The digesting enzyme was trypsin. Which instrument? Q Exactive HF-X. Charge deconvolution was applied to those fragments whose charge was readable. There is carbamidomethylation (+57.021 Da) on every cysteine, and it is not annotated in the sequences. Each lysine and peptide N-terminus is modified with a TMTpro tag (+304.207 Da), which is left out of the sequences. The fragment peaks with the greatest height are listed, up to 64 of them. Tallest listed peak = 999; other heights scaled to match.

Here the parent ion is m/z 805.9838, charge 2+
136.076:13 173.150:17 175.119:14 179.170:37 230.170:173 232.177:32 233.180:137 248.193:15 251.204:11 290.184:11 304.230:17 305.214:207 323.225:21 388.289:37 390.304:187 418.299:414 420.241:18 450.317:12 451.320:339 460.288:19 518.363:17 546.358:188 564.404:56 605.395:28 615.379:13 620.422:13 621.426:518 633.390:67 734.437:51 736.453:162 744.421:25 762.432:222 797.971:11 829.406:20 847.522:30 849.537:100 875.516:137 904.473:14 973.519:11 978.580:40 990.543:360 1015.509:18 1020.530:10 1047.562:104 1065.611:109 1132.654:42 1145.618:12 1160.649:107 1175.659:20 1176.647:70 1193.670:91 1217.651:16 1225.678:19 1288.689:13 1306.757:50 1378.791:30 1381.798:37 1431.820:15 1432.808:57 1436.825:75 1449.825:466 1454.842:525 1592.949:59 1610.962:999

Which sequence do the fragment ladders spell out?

With a charge of 2+, the precursor at m/z 805.9838 amounts to 1609.953 Da as a neutral molecule.

y series, read from the C-terminus, starting from water plus a proton (19.018):
y1 451.320: +432.302 = K(+304.21)
y2 564.404: +113.084 = L/I
y3 621.426: +57.022 = G
y4 736.453: +115.027 = D
y5 849.537: +113.084 = L/I
y6 978.580: +129.043 = E
y7 1065.611: +87.031 = S
y8 1193.670: +128.059 = Q
Mass difference, last y ion to MH+: 417.29 = L/I with the terminal +304.21

b ladder, read from the N-terminal end, beginning with a proton (1.007):
b1 418.299: +417.292 = L/I with the terminal +304.21
b2 546.358: +128.059 = Q
b3 633.390: +87.032 = S
b4 762.432: +129.042 = E
b5 875.516: +113.084 = L/I
b6 990.543: +115.027 = D
b7 1047.562: +57.019 = G
b8 1160.649: +113.087 = L/I
End of the b ladder to MH+ - H2O: 432.30 = K(+304.21)

The match is the peptide IQSEIDGLK. Its calculated mass is 1609.954 Da. The mass differences alone cannot distinguish L from I.

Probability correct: 99%
Peak identities:
305.214  whole tag
390.304  a1
418.299  b1
451.320  y1
518.363  a2
546.358  b2
564.404  y2
605.395  a3
615.379  b3-18
621.426  y3
633.390  b3
734.437  a4
736.453  y4
744.421  b4-18
762.432  b4
847.522  a5
849.537  y5
875.516  b5
973.519  b6-17
978.580  y6
990.543  b6
1047.562  b7
1065.611  y7
1132.654  a8
1160.649  b8
1175.659  y8-18
1176.647  y8-17
1193.670  y8
1610.962  p